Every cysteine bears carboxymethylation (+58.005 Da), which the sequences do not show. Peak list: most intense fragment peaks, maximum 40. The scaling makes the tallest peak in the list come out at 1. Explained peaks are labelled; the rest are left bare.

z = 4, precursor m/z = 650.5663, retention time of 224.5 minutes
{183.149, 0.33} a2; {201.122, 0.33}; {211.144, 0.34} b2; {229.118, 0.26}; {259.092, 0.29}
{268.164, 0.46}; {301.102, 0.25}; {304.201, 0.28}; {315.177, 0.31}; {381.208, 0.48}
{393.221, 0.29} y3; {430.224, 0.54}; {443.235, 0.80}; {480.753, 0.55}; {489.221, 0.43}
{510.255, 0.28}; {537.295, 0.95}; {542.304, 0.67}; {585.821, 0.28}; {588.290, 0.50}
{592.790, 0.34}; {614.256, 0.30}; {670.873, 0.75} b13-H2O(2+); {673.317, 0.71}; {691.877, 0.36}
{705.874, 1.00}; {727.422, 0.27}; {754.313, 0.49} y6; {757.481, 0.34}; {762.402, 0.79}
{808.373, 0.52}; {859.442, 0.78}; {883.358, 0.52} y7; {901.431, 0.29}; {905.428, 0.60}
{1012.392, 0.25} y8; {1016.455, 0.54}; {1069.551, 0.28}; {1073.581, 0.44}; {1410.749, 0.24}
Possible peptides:
  LPAVVENAHSLVQQTEECAEAFR: 0.60
  another sequence or form: 0.40
Observed mass: 2598.236 Da

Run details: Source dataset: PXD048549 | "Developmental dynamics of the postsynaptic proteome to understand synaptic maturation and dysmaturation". The study covers Callithrix jacchus and Mus musculus. Recorded for this sample: health: normal; time: adult; extract: postsynaptic density fraction. The digesting enzyme was trypsin. Acquisition: HCD on Q Exactive HF-X.